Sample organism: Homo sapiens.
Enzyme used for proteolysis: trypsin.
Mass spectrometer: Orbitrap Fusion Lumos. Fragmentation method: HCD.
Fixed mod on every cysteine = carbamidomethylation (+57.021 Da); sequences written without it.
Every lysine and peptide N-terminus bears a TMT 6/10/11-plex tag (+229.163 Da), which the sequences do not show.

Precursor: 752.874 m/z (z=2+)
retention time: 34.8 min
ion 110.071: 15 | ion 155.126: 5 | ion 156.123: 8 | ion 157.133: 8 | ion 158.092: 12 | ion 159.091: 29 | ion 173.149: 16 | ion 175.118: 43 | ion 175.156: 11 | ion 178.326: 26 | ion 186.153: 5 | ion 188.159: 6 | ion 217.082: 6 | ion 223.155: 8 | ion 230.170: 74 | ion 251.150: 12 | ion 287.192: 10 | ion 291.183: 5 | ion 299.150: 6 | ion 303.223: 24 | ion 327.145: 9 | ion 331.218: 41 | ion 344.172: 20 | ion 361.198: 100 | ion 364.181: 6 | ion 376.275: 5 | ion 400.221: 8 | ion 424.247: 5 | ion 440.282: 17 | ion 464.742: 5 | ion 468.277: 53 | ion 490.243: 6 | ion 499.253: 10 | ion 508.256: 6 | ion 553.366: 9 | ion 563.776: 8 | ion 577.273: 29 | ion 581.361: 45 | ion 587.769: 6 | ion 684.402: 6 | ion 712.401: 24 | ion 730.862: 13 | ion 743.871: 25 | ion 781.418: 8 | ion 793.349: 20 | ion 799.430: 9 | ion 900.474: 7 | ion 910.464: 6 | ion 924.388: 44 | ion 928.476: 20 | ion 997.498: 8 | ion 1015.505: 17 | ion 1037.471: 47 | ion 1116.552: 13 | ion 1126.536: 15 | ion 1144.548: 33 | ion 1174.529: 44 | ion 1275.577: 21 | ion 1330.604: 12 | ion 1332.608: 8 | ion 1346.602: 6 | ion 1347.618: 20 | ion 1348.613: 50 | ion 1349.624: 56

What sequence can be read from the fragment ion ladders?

A precursor at m/z 752.874 with charge 2+ means a neutral mass of 1503.733 Da.

Beginning at water plus a proton (19.018), read the y ions from the C-terminus:
y1 175.118: +156.100 = R
y2 361.198: +186.080 = W
y3 490.243: +129.045 = E
y4 577.273: +87.030 = S
y6 793.349: +216.076 = a gap consistent with D + T, or E + S
y7 924.388: +131.039 = M
y8 1037.471: +113.083 = L/I
y9 1174.529: +137.058 = H
From the final y ion to the whole peptide (MH+): 330.21 = T with the terminal +229.16

b ladder as read from the N-terminus, with a proton (1.007) as the base:
b1 331.218: +330.211 = T with the terminal +229.16
b2 468.277: +137.059 = H
b3 581.361: +113.084 = L/I
b4 712.401: +131.040 = M
b5 799.430: +87.029 = S
b6 928.476: +129.046 = E
b7 1015.505: +87.029 = S
b8 1144.548: +129.043 = E
(MH+ - H2O) less the final b ion: 342.18 = a gap consistent with R + W

THLMSESEWR matches; calculated mass 1503.734 Da. The steps do not tell L from I, so the letters chosen there are not shown by the ladders.

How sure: secure, 99%
Peaks accounted for: 110.071 = H immonium | 158.092 = y1-NH3 | 159.091 = W immonium | 175.118 = y1 | 217.082 = internal SE | 223.155 = internal HL-CO | 230.170 = tag ion | 251.150 = internal HL | 303.223 = a1 | 331.218 = b1 | 344.172 = y2-NH3 | 361.198 = y2 | 400.221 = b5^2+ | 440.282 = a2 | 464.742 = b6^2+ | 468.277 = b2 | 490.243 = y3 | 499.253 = b7-H2O^2+ | 508.256 = b7^2+ | 553.366 = a3 | 563.776 = b8-H2O^2+ | 577.273 = y4 | 581.361 = b3 | 587.769 = y9^2+ | 684.402 = a4 | 712.401 = b4 | 743.871 = p-H2O^2+ | 781.418 = b5-H2O | 793.349 = y6 | 799.430 = b5 | 910.464 = b6-H2O | 924.388 = y7 | 928.476 = b6 | 997.498 = b7-H2O | 1015.505 = b7 | 1037.471 = y8 | 1116.552 = a8 | 1126.536 = b8-H2O | 1144.548 = b8 | 1174.529 = y9